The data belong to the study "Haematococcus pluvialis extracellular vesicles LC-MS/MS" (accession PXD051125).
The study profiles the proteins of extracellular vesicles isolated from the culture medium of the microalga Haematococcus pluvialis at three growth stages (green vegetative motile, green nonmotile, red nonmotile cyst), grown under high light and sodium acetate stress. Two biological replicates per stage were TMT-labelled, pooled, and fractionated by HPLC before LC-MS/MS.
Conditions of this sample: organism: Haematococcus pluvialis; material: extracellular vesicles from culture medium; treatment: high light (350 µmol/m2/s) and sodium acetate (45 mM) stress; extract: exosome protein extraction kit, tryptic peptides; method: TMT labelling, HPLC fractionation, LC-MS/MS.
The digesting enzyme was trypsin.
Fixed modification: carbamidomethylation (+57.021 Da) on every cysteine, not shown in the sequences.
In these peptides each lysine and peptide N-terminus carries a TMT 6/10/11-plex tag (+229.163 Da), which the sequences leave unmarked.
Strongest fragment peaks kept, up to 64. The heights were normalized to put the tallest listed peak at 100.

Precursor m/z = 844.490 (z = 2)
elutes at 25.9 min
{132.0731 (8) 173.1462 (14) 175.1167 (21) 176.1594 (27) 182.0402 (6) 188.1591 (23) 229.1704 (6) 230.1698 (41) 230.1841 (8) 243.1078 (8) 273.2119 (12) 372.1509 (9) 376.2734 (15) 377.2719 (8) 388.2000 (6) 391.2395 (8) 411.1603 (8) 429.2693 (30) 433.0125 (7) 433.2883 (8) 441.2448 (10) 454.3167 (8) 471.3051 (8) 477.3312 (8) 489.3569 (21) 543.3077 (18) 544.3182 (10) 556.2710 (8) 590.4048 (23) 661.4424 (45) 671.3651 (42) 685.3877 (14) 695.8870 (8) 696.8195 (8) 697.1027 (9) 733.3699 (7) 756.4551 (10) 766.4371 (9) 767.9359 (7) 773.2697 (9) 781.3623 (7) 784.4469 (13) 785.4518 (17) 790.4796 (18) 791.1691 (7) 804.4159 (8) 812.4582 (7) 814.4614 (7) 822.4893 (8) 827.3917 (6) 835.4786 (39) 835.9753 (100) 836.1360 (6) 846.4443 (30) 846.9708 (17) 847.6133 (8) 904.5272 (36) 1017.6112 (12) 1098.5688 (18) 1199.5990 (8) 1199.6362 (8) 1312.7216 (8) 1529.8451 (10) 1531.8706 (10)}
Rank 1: AQNQLNEATLK [99%]
Elemental formula: C67[13C]8H128N18[15N]2O23
Calculated mass: 1686.9670 Da
Explained intensity: 54%
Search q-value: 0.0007
Neutral mass: 1686.965 Da
Order taken from the database: A1-Q2
Labelled peaks:
230.17  tag ion
243.11  int(QN)
273.21  a1
376.27  y1
429.27  b2
489.36  y2
543.31  b3
590.40  y3
661.44  y4
671.37  b4
685.39  y10-H2O(2+)
756.46  a5
766.44  b5-H2O
784.45  b5
790.48  y5
835.48  precursor-H2O(2+)
835.98  precursor-NH3(2+)
904.53  y6
1017.61  y7
1098.57  b8